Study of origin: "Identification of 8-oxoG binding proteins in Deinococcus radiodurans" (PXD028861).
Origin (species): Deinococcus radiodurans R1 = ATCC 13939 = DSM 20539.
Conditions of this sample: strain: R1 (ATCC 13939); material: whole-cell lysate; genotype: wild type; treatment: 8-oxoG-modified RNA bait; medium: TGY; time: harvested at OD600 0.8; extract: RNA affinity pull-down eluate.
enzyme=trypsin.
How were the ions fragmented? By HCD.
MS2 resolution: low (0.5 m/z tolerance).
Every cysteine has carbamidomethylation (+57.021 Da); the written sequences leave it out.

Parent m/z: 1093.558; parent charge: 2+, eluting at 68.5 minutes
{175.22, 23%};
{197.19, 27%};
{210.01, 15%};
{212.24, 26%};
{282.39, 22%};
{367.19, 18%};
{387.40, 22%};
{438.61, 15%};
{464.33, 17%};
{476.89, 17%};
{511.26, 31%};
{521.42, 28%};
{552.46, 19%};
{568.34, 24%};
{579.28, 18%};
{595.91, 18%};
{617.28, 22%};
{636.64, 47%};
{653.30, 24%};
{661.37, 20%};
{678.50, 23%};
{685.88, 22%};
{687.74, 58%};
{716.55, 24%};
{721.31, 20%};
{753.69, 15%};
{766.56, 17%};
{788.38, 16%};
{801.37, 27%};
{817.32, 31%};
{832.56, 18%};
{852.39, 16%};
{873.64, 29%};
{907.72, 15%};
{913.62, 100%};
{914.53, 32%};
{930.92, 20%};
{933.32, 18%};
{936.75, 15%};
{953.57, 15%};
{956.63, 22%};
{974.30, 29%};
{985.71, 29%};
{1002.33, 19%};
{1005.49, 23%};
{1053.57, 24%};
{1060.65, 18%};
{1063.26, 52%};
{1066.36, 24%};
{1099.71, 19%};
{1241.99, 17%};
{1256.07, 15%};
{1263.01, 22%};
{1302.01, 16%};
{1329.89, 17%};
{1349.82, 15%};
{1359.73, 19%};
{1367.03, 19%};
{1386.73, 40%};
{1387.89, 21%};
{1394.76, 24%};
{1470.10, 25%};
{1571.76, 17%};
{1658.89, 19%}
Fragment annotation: no assignments
Likeliest peptide: no confident match
Measured neutral mass: 2185.101 Da